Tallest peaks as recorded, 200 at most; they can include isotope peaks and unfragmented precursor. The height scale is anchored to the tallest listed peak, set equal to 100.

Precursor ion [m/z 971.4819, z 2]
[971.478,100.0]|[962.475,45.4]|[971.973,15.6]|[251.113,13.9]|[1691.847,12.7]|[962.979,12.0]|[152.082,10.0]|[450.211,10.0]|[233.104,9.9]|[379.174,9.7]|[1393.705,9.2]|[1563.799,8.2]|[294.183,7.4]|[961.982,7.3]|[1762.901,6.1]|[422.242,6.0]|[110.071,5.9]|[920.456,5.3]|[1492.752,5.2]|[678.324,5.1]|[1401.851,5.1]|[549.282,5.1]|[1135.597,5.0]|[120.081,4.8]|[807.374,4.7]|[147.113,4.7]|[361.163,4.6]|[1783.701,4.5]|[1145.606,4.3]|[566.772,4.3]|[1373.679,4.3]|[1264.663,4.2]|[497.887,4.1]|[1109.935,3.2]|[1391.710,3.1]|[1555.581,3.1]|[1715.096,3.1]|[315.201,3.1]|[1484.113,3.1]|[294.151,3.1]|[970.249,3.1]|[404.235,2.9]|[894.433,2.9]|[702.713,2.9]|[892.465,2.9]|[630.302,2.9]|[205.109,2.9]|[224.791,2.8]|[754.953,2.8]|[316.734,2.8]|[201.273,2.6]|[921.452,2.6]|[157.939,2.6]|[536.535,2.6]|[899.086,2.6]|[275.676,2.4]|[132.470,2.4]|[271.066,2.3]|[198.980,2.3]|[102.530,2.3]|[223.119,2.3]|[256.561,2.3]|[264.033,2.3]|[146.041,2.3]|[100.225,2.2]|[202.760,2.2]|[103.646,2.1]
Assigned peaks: 147.113 y1 +K, 294.183 y2 +F, 422.242 y3 +Q, 1135.597 y9, 1264.663 y10 +E, 1393.705 y11 +E, 1492.752 y12 +V, 1563.799 y13 +A, 1691.847 y14 +Q, 1762.901 y15 +A, 251.113 b2 +(+42.01)-HA, 379.174 b3 +Q, 450.211 b4 +A, 549.282 b5 +V, 678.324 b6 +E, 807.374 b7 +E, 920.456 b8 +L, 1391.710 b12, 233.104 b2-H2O, 361.163 b3-H2O, 566.772 b10-H2O 2+, 1373.679 b12-H2O, 152.082 a1, 223.119 a2, 962.475 parent-H2O 2+, 110.071 imm(H), 120.081 imm(F), 921.452 b8 iso1, 962.979 parent-H2O 2+ iso1
Sequence: (+42.01)-HAQAVEELTEQLEQFK - secure, 99%
PTMs: acetylation on the N-terminus | Theoretical neutral mass: 1940.9480 Da | Precursor error: +0.7 ppm | Explained intensity: 51% | Bonds covered: 12 of 15 | Organism: Homo sapiens | Precursor neutral mass: 1940.949 Da | Order not shown by the fragments: T9-L12

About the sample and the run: Sampled organism(s): Homo sapiens. Proteins were cut into peptides with trypsin. These are HCD spectra.